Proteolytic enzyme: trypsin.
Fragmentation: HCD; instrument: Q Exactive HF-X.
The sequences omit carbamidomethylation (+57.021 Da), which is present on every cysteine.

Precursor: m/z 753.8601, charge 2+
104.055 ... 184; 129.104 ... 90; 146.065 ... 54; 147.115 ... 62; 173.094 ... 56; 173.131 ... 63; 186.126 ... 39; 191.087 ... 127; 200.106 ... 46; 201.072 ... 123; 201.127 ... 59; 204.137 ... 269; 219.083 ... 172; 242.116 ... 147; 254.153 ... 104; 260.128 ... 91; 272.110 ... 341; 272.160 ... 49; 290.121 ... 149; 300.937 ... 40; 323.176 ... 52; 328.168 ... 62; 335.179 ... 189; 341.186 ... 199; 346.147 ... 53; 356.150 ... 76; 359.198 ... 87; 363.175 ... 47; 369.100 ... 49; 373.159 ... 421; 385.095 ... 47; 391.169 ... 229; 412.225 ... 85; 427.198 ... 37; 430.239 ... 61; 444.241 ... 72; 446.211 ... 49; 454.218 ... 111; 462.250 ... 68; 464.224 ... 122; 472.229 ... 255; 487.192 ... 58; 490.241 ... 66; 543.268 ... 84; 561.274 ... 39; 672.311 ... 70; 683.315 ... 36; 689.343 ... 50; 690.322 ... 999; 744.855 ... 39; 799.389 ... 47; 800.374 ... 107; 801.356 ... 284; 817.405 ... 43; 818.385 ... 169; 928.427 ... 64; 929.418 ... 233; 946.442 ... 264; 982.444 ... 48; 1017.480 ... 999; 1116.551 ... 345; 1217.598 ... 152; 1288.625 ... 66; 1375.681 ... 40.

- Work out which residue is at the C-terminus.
  It is lysine (K).

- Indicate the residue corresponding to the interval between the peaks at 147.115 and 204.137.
  The gap is 57.022, which matches glycine (G), residue mass 57.021.

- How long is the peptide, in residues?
  The peptide is 14 residues long.

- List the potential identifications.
  MSATVAQQPEEMGK
Confidence in the match: near certain, 99%

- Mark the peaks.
  Imm-M 104.055, y1-H2O 129.104, y1 147.115, internal AT 173.094, internal TV-CO 173.131, y2-H2O 186.126, a2 191.087, internal AQ 200.106, b2-H2O 201.072, internal TV 201.127, y2 204.137, b2 219.083, internal SAT-H2O 242.116, internal SAT 260.128, b3-H2O 272.110, b3 290.121, internal AQQ 328.168, y3 335.179, internal PEE 356.150, internal SATV 359.198, a4 363.175, b4-H2O 373.159, b4 391.169, y4-H2O 446.211, y4 464.224, b5-H2O 472.229, internal PEEM 487.192, b5 490.241, b6-H2O 543.268, b6 561.274, b7-NH3 672.311, b7 689.343, y6 690.322, precursor-H2O++ 744.855, b8-H2O 799.389, b8-NH3 800.374, y7-NH3 801.356, b8 817.405, y7 818.385, y8-H2O 928.427, y8-NH3 929.418, y8 946.442, y9 1017.480, y10 1116.551, y11 1217.598, y13 1375.681

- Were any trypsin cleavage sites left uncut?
  Missed sites: 0.

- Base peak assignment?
  Ion y6 is the peak at m/z 690.322: the last 6 residues (PEEMGK), charge 1+.